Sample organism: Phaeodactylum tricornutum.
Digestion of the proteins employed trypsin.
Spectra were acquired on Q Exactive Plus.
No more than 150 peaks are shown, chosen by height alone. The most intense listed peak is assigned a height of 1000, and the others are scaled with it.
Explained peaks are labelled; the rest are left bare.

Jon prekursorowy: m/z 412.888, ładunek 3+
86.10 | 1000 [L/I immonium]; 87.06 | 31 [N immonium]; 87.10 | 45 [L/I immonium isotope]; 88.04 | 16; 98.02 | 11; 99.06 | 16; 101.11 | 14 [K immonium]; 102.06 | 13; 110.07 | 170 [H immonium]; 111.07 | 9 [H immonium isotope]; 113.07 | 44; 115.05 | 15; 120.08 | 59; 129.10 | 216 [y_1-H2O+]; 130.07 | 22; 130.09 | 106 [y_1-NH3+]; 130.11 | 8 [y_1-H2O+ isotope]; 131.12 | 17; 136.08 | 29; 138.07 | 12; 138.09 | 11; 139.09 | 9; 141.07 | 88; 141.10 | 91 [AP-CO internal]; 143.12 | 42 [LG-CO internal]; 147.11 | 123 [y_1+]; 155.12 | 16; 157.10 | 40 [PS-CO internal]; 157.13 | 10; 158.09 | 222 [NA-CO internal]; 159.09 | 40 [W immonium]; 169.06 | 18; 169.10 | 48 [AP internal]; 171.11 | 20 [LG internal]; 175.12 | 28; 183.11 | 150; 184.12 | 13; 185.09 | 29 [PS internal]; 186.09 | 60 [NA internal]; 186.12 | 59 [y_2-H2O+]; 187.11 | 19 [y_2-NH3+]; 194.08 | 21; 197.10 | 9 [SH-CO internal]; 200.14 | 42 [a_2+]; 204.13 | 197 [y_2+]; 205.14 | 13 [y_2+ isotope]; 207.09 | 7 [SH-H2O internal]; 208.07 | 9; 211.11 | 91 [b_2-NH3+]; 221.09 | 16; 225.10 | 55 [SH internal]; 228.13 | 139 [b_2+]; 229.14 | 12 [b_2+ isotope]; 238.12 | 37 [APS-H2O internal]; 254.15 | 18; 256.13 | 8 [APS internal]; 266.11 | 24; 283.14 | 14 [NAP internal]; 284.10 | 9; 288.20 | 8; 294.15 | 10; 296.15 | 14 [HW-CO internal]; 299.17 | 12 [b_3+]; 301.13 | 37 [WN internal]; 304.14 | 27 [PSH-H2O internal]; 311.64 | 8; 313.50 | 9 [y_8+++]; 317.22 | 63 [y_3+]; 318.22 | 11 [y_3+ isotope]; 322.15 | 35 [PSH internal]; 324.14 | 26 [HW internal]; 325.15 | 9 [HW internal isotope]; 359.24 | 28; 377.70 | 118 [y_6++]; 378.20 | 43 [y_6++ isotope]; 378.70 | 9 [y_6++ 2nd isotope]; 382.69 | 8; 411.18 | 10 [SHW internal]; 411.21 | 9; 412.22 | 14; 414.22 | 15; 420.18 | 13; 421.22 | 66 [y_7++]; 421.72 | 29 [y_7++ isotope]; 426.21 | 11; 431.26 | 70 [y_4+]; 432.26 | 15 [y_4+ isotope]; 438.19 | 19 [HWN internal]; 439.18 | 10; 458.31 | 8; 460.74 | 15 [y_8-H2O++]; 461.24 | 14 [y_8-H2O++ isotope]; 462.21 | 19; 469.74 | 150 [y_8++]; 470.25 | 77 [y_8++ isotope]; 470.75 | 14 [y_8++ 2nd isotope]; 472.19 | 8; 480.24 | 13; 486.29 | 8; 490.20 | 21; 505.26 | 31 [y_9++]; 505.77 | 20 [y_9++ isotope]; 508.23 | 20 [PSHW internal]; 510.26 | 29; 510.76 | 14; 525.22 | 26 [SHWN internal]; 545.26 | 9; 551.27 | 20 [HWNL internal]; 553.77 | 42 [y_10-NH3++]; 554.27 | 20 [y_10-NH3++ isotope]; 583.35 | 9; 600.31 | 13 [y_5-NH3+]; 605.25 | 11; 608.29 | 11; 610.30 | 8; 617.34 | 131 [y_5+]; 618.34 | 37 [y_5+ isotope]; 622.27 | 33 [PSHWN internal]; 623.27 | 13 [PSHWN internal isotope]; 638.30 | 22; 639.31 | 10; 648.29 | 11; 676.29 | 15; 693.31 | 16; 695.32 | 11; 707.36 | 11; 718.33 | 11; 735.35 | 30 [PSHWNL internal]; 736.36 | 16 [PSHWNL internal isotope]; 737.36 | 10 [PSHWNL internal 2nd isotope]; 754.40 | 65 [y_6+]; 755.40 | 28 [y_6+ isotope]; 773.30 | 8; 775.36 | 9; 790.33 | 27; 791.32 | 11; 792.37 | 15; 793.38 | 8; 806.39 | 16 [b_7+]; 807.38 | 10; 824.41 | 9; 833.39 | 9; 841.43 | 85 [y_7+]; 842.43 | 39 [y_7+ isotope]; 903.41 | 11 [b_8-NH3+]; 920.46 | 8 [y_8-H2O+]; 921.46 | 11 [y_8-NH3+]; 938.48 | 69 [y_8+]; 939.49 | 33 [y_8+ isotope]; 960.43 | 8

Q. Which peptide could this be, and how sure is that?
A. LNAPSHWNLGK
Assignment confidence: 99%